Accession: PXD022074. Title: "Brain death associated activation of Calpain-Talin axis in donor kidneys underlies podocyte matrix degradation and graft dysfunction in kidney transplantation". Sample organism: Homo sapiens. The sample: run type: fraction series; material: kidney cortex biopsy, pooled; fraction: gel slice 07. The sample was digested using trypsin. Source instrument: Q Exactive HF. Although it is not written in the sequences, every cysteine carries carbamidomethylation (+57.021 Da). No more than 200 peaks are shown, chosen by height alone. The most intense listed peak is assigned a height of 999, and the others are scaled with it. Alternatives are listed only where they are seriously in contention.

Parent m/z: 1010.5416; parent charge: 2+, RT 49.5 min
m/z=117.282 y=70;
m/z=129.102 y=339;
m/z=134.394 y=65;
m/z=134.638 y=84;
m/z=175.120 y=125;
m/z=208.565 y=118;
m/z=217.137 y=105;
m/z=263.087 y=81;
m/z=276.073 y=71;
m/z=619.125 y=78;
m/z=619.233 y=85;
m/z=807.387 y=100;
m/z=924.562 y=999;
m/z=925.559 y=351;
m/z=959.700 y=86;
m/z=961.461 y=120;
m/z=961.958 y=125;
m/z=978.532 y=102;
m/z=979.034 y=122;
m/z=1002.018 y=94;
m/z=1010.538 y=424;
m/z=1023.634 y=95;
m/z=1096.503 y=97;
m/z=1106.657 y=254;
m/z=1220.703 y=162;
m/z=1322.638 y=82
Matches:
* IMESFKNM(+15.99)VPQQALVIR: 0.40
* IM(+15.99)ESFKNMVPQQALVIR: 0.20
Neutral mass: 2019.069 Da
Peak annotations for the leading candidate:
| m/z | ion |
|---|---|
| 175.120 | y1 |
| 217.137 | a2 |
| 924.562 | y8 |
| 925.559 | y8 isotope |
| 1002.018 | p-17^2 |
| 1010.538 | p^2 |
| 1023.634 | y9 |
| 1096.503 | b9 |
| 1220.703 | y11-64 |